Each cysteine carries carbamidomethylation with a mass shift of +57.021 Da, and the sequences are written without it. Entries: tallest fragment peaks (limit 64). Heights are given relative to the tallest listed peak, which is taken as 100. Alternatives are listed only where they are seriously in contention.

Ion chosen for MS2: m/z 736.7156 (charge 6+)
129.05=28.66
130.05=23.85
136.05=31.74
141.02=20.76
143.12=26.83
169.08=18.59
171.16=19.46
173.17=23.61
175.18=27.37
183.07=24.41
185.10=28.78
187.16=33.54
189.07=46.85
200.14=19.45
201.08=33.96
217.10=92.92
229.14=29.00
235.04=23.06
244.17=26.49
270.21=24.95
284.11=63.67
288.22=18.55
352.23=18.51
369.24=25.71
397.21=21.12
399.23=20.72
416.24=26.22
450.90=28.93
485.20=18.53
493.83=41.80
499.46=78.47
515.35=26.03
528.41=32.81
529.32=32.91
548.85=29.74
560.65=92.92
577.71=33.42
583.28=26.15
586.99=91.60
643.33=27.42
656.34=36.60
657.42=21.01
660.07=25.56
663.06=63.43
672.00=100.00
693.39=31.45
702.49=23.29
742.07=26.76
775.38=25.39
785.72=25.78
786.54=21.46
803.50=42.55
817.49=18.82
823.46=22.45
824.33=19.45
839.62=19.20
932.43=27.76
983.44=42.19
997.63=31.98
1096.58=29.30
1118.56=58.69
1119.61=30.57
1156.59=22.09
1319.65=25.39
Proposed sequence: TLHADAAHPDLVTVEVPTHWYNLAAELDQPIPPHLHPATK (highly likely, 90%)
Molecular formula: C202H304N54O58 | Calculated mass: 4414.2499 Da | Error: +0.0 ppm | Cleavages seen: 9 of 39 | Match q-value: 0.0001 | Protein's organism: Mycolicibacterium smegmatis | Neutral mass: 4414.250 Da | Residues the ladder does not order: T1-H3, A4-H8, P9-D10, L11-T13, V14-N22, L23-I31, H34-H36, P37-K40
Labelled peaks:
- 129.05: y1-H2O
- 136.05: Imm-Y
- 187.16: a2
- 352.23: b3
- 399.23: y4-NH3
- 416.24: y4
- 450.90: y8(2+)
- 499.46: y9(2+)
- 515.35: b10(2+)
- 672.00: b13(2+)
- 785.72: b21(3+) or b15(2+)
- 803.50: y7
- 817.49: b8
- 823.46: b22(3+)
- 997.63: y9

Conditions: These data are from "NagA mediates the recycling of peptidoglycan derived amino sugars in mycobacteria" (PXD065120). Biological source: Mycolicibacterium smegmatis. The sample: material: whole cells; medium: Middlebrook 7H9; time: mid-exponential phase (OD600 0.8); genotype: wild type. Protease: trypsin. Instrument = Orbitrap Fusion. The fragment scans are low resolution (about ±0.5 m/z).